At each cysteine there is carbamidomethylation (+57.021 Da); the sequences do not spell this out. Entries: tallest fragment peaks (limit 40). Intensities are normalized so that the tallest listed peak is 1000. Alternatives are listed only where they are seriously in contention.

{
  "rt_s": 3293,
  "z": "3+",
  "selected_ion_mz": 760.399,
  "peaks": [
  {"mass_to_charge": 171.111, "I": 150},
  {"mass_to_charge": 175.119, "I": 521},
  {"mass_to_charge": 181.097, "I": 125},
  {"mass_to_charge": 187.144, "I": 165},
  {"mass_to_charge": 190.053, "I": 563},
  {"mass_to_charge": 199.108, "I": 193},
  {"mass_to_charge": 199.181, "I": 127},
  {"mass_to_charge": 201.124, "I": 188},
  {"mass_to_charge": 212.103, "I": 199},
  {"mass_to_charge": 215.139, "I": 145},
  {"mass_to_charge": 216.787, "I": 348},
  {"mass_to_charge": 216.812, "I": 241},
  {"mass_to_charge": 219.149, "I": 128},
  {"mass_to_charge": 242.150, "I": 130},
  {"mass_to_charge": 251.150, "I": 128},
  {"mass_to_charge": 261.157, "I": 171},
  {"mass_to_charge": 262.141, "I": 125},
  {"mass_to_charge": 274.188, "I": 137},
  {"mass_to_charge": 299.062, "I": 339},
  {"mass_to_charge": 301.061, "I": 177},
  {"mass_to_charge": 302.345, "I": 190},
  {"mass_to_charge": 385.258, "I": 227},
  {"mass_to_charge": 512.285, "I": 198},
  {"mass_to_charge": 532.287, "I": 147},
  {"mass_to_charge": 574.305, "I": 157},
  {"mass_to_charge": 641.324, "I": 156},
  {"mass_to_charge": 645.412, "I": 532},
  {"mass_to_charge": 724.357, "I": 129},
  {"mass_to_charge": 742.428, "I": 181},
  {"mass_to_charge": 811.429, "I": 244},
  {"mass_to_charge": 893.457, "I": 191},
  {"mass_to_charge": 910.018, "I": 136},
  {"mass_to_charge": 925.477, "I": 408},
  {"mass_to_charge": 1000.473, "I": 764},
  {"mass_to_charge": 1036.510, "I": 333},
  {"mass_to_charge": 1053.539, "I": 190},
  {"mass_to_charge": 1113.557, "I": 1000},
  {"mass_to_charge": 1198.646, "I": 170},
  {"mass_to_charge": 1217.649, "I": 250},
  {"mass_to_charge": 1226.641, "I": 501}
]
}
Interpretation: (pyro)-QVDLERFELIQNGIEHLDK 90%
Modified residues: cyclisation to pyroglutamate on the N-terminus | Chemical formula: C101H159N27O33 | Theoretical neutral mass: 2278.1594 Da | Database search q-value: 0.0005 | From protein: SF-assemblin/beta giardin family protein (QR46_2237, A0A132NUM7) | Position in protein: 42-60 | Observed mass: 2278.175 Da | Residues whose order the peaks leave open: Q1-R6, F7-E8, G13-I14, H16-L17, D18-K19
Fragment ions: 262.141 y2, 512.285 y4, 641.324 y5, 724.357 b6, 811.429 y7, 925.477 y8, 1000.473 b8, 1036.510 y9-17, 1053.539 y9, 1113.557 b9, 1198.646 a10, 1226.641 b10

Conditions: The sample comes from Giardia duodenalis assemblage B. Conditions of this sample: strain: WBC6; material: trophozoites; genotype: wild type (untransfected); medium: modified TYI-S-33. Enzymatic digestion was performed using trypsin. Spectra were recorded on Q Exactive HF using HCD fragmentation.